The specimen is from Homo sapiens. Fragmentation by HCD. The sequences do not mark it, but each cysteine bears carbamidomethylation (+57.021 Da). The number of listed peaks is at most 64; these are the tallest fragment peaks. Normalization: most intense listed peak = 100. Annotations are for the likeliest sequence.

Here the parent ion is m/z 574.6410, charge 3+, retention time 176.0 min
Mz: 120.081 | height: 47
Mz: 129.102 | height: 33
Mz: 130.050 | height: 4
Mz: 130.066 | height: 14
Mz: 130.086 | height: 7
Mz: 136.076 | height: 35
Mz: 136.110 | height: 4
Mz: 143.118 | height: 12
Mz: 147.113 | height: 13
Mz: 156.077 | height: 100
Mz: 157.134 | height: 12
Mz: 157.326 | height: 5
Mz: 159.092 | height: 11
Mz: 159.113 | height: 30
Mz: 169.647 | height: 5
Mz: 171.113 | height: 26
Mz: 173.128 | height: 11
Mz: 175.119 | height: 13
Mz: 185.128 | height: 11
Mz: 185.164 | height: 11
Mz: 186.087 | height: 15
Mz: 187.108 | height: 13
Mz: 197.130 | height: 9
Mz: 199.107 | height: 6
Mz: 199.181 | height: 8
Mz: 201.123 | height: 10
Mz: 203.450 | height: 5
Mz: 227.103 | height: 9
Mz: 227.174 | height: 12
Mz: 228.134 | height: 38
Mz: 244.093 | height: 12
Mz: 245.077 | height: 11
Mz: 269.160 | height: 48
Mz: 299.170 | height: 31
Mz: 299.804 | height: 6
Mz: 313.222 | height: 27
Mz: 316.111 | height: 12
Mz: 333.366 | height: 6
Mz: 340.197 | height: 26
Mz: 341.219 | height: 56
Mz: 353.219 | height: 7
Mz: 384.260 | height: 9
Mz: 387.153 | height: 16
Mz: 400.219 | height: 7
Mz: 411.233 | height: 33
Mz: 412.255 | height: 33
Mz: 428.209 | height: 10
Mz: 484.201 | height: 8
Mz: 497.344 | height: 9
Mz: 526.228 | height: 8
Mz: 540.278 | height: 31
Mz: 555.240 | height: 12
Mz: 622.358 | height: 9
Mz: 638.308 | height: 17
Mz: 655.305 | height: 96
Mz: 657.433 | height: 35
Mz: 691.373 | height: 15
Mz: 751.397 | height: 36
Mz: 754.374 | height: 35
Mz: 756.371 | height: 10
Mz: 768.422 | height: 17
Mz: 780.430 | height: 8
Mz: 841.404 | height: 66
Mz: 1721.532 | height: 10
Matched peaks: 156.077 y1 +H | 269.160 y2 +L | 340.197 y3 +A | 411.233 y4 +A | 540.278 y5 +E | 655.305 y6 +D | 754.374 y7 +V | 841.404 y8 +S | 171.113 b2 +IG | 228.134 b3 +G | 341.219 b4 +I | 768.422 b8 | 622.358 b7-NH3 | 751.397 b8-NH3 | 143.118 a2 | 313.222 a4 | 157.134 internal-LA-CO | 159.113 internal-SV-CO | 173.128 internal-LS-CO | 185.128 internal-LA | 186.087 internal-AN | 187.108 internal-SV | 199.181 internal-IL-CO | 201.123 internal-LS | 227.174 internal-IL | 244.093 internal-NE | 245.077 internal-DE | 299.170 internal-LAN | 316.111 internal-DEA | 387.153 internal-DEAA | 412.255 internal-ILAN
Ranking: {"IGGILANELSVDEAALH": 0.99}
PTMs: none
Formula: C75H124N20O26
Monoisotopic mass: 1720.8996 Da
Explained intensity: 68%
Cleavages seen: 12 of 16